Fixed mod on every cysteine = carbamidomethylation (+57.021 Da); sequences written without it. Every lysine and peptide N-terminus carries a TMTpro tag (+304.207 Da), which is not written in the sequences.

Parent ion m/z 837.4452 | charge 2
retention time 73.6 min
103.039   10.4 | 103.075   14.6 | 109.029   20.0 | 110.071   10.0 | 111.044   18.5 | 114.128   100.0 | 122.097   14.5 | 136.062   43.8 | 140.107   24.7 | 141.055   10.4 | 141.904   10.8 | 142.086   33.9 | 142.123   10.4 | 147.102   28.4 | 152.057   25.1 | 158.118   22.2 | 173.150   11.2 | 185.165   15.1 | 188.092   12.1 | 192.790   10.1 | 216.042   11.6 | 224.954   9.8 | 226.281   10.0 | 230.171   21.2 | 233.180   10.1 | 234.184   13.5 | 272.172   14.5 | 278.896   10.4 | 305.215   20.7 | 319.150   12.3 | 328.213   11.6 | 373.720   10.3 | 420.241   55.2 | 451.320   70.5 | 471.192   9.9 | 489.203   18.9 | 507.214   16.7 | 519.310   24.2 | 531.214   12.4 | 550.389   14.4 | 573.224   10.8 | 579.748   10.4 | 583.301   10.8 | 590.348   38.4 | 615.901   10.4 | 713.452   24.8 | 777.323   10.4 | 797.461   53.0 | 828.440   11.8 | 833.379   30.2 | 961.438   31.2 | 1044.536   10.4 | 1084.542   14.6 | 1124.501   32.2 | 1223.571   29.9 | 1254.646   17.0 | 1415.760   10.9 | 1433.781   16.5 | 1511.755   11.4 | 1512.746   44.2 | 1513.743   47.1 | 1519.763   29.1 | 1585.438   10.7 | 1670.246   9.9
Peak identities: {"451.32": "y1", "420.24": "b1", "590.35": "b3", "1124.50": "b6", "961.44": "b5", "833.38": "b4", "1223.57": "b7", "713.45": "y3", "519.31": "b2", "305.22": "whole tag", "1254.65": "y7", "1084.54": "y5", "550.39": "y2", "828.44": "parent-H2O²⁺", "216.04": "Imm-Y(ph)"}
Best match: DVAY(ph)QYVK
Probability: 0.99
Other candidates: none
Mods: phosphorylation on Y4
Molecular formula: C62[13C]14H119N12[15N]4O23P
Matched intensity: 32%
Source protein: Single-stranded DNA-binding protein, mitochondrial (SSBP1, Q04837)
Location: 96-103
Measured neutral mass: 1672.876 Da
Residues whose order the peaks leave open: none

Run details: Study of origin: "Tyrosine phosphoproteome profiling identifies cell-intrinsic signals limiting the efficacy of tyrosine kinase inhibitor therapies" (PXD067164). The sample was sourced from Homo sapiens. Sample conditions: material: cultured cancer cells; medium: RPMI-1640 with 10% FBS; extract: phosphotyrosine peptide immunoprecipitation then Fe-NTA enrichment. Digested with trypsin. Tandem mass spectra were obtained on Orbitrap Exploris 480 by means of HCD fragmentation.